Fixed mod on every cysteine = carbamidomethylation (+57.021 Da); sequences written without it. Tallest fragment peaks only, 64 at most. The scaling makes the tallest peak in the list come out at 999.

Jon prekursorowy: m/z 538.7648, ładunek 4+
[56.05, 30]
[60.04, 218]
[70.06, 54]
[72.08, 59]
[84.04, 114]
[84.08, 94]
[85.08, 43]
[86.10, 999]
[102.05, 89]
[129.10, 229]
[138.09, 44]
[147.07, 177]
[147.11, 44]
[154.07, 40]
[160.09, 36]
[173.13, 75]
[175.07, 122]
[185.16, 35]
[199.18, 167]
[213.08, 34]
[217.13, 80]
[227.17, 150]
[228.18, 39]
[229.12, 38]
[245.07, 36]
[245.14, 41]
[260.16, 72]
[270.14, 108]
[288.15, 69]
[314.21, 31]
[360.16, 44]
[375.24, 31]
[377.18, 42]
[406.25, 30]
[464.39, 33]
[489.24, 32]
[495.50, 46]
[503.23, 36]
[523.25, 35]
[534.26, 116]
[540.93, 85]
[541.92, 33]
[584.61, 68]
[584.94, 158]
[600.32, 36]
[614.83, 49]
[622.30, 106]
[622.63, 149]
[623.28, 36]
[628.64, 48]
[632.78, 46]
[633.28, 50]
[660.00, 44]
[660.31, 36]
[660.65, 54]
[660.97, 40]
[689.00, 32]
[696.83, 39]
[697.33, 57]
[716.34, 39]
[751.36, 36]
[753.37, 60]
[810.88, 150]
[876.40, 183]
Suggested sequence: SSILMDIKPWDDETDMKK (confidence 99%)
Matched intensity: 75%
Bond coverage: 11 of 17
Ion assignments:
  60.04 a1
  70.06 immonium P
  84.04 immonium E-H2O
  84.08 immonium K-NH3
  86.10 immonium L/I
  102.05 immonium E
  129.10 y1-H2O
  147.07 a2
  147.11 y1
  175.07 b2
  199.18 internal IL-CO
  227.17 internal IL
  229.12 internal DI
  260.16 a3
  270.14 b3-H2O
  288.15 b3
  314.21 internal SIL
  360.16 internal LMD
  406.25 y3
  534.26 prec-H2O++++
  540.93 y13+++
  584.61 y14+++
  622.30 y15+++
  622.63 y15+++ iso1
  632.78 y10++
  633.28 y10++ iso1
  660.00 y16+++
  689.00 y17+++
  696.83 y11++
  697.33 y11++ iso1
  751.36 y6
  753.37 y12++
  810.88 y13++
  876.40 y14++

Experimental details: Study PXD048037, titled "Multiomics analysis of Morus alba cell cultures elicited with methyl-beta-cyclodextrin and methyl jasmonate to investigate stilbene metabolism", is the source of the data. Sample species: Morus alba. Conditions of this sample: material: suspension culture cells; extract: total protein, phenol extraction, tryptic digest. The enzyme used for digestion was trypsin. The instrument in this experiment was 6550 iFunnel Q-TOF LC/MS; ions were fragmented by CID.